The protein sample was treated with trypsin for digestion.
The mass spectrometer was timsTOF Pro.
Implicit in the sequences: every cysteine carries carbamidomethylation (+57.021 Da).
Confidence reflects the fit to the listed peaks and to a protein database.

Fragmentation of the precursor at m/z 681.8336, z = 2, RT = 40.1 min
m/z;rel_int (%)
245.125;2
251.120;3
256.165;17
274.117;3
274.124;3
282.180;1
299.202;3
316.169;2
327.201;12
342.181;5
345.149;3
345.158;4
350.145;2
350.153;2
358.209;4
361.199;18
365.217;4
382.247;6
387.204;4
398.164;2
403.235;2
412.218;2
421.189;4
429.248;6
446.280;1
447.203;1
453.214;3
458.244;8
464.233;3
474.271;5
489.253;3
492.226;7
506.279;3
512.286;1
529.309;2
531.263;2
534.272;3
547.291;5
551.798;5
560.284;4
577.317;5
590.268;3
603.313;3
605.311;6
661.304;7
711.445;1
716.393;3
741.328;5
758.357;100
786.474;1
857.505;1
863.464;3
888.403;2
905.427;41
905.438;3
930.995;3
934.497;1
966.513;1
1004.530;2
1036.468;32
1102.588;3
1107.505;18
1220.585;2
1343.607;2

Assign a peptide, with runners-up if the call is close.
#1 AALAMFPANDWR	0.99

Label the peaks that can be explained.
b3 = 256.165 | LAM internal = 316.169 | b4 = 327.201 | AMF internal = 350.153 | y2 = 361.199 | ALAM internal = 387.204 | PAND internal = 398.164 | AMFP internal = 447.203 | y7++ = 453.214 | b5 = 458.244 | a6 = 577.317 | y4 = 590.268 | b6 = 605.311 | y5 = 661.304 | y6-NH3 = 741.328 | y6 = 758.357 | y7-NH3 = 888.403 | y7 = 905.427 | y8 = 1036.468 | y9 = 1107.505 | y10 = 1220.585

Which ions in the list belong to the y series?
y2, y4, y5, y6, y7, y8, y9 and y10.